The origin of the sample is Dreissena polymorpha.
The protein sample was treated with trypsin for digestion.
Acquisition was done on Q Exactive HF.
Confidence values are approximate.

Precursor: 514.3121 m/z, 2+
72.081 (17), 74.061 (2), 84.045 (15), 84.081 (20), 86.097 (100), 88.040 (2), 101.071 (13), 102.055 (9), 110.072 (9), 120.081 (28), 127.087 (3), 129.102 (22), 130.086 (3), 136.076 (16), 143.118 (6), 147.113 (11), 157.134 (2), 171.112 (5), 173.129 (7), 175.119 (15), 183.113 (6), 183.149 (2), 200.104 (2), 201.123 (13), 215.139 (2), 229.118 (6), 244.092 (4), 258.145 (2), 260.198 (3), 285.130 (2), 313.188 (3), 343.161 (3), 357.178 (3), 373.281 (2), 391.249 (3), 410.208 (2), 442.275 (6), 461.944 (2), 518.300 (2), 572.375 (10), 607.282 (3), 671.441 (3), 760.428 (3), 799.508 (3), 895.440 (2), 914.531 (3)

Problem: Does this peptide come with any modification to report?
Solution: No.

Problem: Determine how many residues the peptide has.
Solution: A total of 9 residues.

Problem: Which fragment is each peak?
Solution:
147.113,y1 +K
260.198,y2 +L
373.281,y3 +L
572.375,y5 +AQ
671.441,y6 +V
799.508,y7 +Q
914.531,y8 +D
229.118,b2 +ID
357.178,b3 +Q
129.102,y1-H2O
130.086,y1-NH3
201.123,a2
143.118,VA-CO internal
171.112,VA internal
200.104,AQ internal
244.092,DQ internal
313.188,AQL internal
343.161,DQV internal
72.081,Imm-V
84.045,Imm-Q-NH3
84.081,Imm-K-NH3
86.097,Imm-L/I
88.040,Imm-D
101.071,Imm-Q

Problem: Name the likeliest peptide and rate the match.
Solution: IDQVAQLLK
Assignment confidence: 0.99

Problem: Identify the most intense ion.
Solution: What appears at m/z 86.097 is Imm-L/I, namely the immonium ion of leucine or isoleucine.

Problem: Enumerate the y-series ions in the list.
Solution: y1, y2, y3, y5, y6, y7 and y8.

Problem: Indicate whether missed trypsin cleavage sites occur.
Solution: Missed cleavages: none.

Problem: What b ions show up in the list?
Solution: b2 and b3.